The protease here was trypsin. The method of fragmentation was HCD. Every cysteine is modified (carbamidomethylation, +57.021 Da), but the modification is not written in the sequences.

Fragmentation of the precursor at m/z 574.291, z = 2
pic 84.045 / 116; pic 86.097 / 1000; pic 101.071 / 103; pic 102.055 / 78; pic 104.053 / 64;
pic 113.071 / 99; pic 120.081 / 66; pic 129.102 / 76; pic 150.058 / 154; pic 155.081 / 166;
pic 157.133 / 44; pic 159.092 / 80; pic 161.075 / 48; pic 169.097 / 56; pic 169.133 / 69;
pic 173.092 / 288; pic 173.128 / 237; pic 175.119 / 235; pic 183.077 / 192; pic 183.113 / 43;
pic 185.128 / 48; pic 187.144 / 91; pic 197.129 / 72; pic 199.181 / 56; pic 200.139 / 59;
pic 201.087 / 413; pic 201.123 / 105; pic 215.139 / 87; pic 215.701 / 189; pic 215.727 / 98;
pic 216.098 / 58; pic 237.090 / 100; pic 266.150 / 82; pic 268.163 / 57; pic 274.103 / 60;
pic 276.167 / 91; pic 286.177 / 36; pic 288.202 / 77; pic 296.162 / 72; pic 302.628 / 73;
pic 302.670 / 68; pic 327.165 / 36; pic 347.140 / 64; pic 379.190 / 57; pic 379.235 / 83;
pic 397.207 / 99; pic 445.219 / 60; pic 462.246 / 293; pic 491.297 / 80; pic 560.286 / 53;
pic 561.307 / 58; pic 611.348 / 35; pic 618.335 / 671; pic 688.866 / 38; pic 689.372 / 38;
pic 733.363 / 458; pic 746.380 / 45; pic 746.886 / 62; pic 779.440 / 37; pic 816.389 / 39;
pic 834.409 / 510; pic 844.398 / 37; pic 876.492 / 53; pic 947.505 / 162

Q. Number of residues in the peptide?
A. Length: 10 residues.

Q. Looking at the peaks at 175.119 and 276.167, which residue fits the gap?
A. Gap: 101.048 | Match: threonine (T) | Residue mass: 101.048

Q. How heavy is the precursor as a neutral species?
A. Neutral mass = 2 × (m/z − 1.00728) = 1146.567 Da.

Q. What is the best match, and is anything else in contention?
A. EALTDGVWTR [99%]

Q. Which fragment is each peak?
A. 84.05 = immonium E-H2O, 86.10 = immonium L/I, 102.06 = a1, 157.13 = internal-AL-CO, 159.09 = immonium W, 173.09 = a2, 175.12 = y1, 183.08 = b2-H2O, 185.13 = internal-AL, 187.14 = internal-LT-CO, 197.13 = internal-LT-H2O, 201.09 = b2, 215.14 = internal-LT, 274.10 = internal-TDG, 276.17 = y2, 286.18 = a3, 296.16 = b3-H2O, 397.21 = b4-H2O, 445.22 = y3-NH3, 462.25 = y3, 618.34 = y5, 733.36 = y6, 834.41 = y7

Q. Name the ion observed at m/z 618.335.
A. The ion observed at m/z 618.335 is y5. It represents the last 5 residues (GVWTR), charge 1+.

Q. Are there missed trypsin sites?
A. Zero missed sites.